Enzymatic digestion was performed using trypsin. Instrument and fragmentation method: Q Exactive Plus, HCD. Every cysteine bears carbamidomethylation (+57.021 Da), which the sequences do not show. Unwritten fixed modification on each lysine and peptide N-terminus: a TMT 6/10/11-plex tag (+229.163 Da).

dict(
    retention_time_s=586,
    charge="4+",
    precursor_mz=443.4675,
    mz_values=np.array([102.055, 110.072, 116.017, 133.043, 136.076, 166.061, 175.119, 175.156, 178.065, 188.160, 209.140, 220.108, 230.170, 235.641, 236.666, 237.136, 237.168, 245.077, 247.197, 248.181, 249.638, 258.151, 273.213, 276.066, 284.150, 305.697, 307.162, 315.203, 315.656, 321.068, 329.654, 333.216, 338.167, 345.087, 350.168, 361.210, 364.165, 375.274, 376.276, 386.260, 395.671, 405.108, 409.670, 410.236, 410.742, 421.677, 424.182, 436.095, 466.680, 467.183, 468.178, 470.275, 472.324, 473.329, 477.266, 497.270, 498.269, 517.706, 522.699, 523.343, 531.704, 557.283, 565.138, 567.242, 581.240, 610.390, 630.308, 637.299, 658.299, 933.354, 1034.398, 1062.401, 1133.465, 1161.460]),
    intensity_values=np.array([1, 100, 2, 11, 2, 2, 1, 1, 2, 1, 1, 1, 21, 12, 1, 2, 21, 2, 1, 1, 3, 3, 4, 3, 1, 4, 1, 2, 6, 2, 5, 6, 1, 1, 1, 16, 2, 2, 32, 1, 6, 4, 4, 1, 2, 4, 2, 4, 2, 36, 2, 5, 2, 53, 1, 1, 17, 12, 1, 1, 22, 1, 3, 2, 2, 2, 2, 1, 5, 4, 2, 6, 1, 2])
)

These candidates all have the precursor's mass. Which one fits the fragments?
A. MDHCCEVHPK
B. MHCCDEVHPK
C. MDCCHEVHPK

Result: B, MHCCDEVHPK.

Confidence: 0.99
Ion assignments: 102.055 [imm E] | 110.072 [imm H] | 133.043 [imm C(cam)] | 209.140 [internal VH-CO] | 230.170 [tag ion] | 237.136 [internal VH] | 237.168 [y2^2] | 245.077 [internal DE] | 249.638 [b2^2] | 276.066 [internal CD] | 305.697 [y3^2] | 321.068 [internal CC] | 329.654 [b3^2] | 333.216 [a1] | 361.210 [b1] | 376.276 [y1] | 405.108 [internal CDE] | 409.670 [b4^2] | 436.095 [internal CCD] | 467.183 [b5^2] | 470.275 [a2] | 473.329 [y2] | 477.266 [y6^2] | 498.269 [b2] | 522.699 [b6-H2O^2] | 531.704 [b6^2] | 557.283 [y7^2] | 565.138 [internal CCDE] | 581.240 [b7^2] | 610.390 [y3] | 630.308 [a3] | 637.299 [y8^2] | 658.299 [b3] | 933.354 [b5] | 1034.398 [a6] | 1062.401 [b6] | 1161.460 [b7]